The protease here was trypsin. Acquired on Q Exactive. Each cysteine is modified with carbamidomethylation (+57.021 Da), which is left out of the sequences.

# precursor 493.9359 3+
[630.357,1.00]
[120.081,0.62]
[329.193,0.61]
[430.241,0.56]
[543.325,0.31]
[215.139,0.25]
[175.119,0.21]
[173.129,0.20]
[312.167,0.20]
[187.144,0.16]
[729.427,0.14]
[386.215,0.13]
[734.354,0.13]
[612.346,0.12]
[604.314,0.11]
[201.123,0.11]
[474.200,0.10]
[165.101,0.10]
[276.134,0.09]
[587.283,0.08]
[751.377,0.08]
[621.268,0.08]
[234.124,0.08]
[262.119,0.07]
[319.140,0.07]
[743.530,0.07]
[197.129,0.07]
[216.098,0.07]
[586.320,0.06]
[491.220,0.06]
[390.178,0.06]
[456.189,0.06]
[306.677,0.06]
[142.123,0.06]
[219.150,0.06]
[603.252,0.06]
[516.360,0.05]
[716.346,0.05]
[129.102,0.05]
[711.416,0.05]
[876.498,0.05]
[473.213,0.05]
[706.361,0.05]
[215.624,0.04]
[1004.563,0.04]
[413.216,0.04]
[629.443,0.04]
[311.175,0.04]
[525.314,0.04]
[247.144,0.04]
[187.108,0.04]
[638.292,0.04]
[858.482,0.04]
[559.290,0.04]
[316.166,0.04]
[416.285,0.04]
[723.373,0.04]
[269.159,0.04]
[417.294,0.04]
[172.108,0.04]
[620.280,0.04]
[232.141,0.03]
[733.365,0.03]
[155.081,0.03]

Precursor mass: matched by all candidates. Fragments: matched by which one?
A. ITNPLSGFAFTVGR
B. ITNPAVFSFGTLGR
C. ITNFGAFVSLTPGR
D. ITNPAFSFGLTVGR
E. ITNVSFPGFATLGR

The peptide is ITNFGAFVSLTPGR (C).

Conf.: very high, 99%
Peak assignments: y1+ (175.119) | y2+ (232.141) | y3+ (329.193) | y3++ (165.101) | y4+ (430.241) | y4++ (215.624) | y5+ (543.325) | y6+ (630.357) | y7+ (729.427) | y8+ (876.498) | b2+ (215.139) | b6+ (604.314) | b7+ (751.377) | y3-NH3+ (312.167) | y4-NH3+ (413.216) | y5-H2O+ (525.314) | y6-H2O+ (612.346) | y6-H2O++ (306.677) | y7-H2O+ (711.416) | y8-H2O+ (858.482) | b2-H2O+ (197.129) | b3-H2O+ (311.175) | b6-NH3+ (587.283) | b7-H2O+ (733.365) | b7-NH3+ (734.354) | a2+ (187.144) | internal PG (155.081) | internal SL-CO (173.129) | internal VS (187.108) | internal SL (201.123) | internal TN (216.098) | internal FV-CO (219.150) | internal NF-CO (234.124) | internal FV (247.144) | internal NF (262.119) | internal FGA (276.134) | internal NFG (319.140) | internal NFGA (390.178) | F immonium (120.081)